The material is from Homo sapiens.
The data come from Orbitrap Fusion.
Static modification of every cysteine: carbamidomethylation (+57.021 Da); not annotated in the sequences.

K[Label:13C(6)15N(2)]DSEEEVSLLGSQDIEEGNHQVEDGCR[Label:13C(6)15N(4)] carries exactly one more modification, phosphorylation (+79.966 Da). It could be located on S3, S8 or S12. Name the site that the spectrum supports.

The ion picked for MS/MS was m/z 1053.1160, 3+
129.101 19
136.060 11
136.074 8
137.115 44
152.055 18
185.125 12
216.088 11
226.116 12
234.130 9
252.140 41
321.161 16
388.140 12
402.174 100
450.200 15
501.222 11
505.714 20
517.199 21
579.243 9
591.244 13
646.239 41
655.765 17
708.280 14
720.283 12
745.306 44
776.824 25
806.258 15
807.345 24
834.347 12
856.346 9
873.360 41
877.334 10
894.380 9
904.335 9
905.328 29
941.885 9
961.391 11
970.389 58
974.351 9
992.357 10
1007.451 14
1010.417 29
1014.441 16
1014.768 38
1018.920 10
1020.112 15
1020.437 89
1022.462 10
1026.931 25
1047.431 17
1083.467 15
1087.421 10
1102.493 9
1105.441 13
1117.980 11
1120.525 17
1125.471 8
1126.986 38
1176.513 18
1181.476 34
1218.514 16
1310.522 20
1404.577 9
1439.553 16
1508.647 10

Result: site S3, K[Label:13C(6)15N(2)]DS[Phospho]EEEVSLLGSQDIEEGNHQVEDGCR[Label:13C(6)15N(4)]. b7 at 905.328, y20++ at 1126.986 and y21++ at 1176.513: consistent with S3, not with S8. S3, not S12, is consistent with b7 at 905.328, y17++ at 970.389 and y20++ at 1126.986.

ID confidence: near certain
Peaks accounted for:
y3	402.17
precursor-H3PO4+++	1020.44
y17++	970.39
y6	745.31
y7	873.36
y5	646.24
b2	252.14
y20++	1126.99
y10	1181.48
y8	1010.42
b7	905.33
y18++	1026.93
y13++	776.82
b7-H3PO4	807.35
y4	517.20
y11	1310.52
y8++	505.71
y21++	1176.51
precursor-NH3+++	1047.43
y11++	655.77
b3-H3PO4	321.16
y12	1439.55
b10	1218.51
b6	806.26
y19++	1083.47
b4-H3PO4	450.20
b6-H3PO4	708.28
b9-H3PO4	1007.45
b9	1105.44
y10++	591.24
int GSQD	388.14
y14++	834.35
y1	185.13
y12++	720.28
y20-H2O++	1117.98
y17-H2O++	961.39
b9-H2O	1087.42
b8	992.36
a7	877.33
b8-H2O	974.35
b5-H3PO4	579.24
y7-NH3	856.35
y16++	941.89
b8-H3PO4	894.38
y25-H3PO4++	1404.58
b2-H2O	234.13